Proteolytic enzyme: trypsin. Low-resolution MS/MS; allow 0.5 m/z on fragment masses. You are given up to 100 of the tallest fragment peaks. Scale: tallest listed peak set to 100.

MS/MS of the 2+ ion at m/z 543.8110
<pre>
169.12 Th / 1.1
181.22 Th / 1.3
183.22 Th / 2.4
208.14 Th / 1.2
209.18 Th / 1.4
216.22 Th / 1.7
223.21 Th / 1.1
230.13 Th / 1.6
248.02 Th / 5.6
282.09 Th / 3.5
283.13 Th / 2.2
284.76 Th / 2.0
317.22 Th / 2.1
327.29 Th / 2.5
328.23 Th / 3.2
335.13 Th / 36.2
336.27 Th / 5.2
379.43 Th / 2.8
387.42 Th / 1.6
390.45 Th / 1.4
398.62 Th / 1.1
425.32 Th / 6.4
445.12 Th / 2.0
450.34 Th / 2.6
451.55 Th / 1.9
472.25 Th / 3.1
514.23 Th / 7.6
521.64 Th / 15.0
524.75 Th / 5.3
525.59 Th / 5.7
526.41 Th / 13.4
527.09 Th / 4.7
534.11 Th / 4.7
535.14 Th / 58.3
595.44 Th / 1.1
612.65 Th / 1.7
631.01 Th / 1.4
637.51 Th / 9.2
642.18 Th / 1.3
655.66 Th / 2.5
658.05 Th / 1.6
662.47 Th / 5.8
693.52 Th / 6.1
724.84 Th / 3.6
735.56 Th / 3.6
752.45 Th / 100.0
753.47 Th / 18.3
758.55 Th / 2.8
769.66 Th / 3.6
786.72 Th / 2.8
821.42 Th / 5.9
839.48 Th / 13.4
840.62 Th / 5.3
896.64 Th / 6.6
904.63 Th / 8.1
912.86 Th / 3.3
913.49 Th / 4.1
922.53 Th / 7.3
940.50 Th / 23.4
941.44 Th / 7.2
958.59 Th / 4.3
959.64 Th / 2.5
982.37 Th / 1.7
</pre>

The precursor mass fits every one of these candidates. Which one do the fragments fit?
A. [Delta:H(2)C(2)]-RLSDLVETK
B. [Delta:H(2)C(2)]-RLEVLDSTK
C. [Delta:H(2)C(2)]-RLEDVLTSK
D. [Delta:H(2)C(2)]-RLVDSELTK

B - [Delta:H(2)C(2)]-RLEVLDSTK.

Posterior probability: 85%
Fragment matches: y2 248.02, y3 335.13, y4 450.34, y6 662.47, y8 904.63, b1 183.22, b3 425.32, b5 637.51, b6 752.45, b7 839.48, b8 940.50, y3-H2O 317.22, b6-NH3 735.56, b7-H2O 821.42, b8-H2O 922.53, parent-H2O++ 535.14, b6 isotope 753.47, b7 isotope 840.62, b8 isotope 941.44